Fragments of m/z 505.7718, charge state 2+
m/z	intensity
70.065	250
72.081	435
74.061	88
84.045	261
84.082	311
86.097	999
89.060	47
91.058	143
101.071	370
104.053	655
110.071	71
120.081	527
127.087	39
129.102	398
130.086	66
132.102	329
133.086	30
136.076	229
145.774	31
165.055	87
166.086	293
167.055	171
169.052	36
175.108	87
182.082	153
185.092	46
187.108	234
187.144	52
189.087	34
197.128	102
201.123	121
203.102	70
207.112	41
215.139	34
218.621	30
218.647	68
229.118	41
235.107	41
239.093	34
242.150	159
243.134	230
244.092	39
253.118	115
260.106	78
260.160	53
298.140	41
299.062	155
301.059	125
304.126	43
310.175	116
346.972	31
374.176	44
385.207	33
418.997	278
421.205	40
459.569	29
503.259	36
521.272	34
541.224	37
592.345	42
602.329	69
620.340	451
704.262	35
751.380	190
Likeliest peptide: KAFSSVMQL
Reliability: 98%
Formula: C45H75N11O13S; Calculated monoisotopic mass: 1009.5267 Da; Precursor mass error: +2.4 ppm; Share of listed intensity explained: 59%; Bonds covered: 4 of 8; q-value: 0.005; From protein: Serine/threonine-protein kinase SMG1 (SMG1, Q96Q15); Protein positions: 267-275; Protein's organism: Homo sapiens; Order not fixed by the main ion series: K1-S5
Explained peaks: 132.102 (y1), 260.160 (y2), 521.272 (b5), 620.340 (b6), 751.380 (b7), 242.150 (y2-H2O), 243.134 (y2-NH3), 374.176 (y3-NH3), 503.259 (b5-H2O), 602.329 (b6-H2O), 592.345 (a6), 187.108 (int(SV)), 207.112 (int(FS-CO)), 235.107 (int(FS)), 260.106 (int(MQ)), 421.205 (int(FSSV)), 72.081 (immonium V), 84.045 (immonium Q-NH3), 84.082 (immonium K-NH3), 86.097 (immonium L/I), 101.071 (immonium Q), 104.053 (immonium M), 120.081 (immonium F)

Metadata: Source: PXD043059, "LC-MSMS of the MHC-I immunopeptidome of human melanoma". Sampled organism(s): Homo sapiens. The sample: extract: MHC class I immunoprecipitated peptides. Digestion enzyme: none used. The mass spectrometer used for acquisition was orbitrap.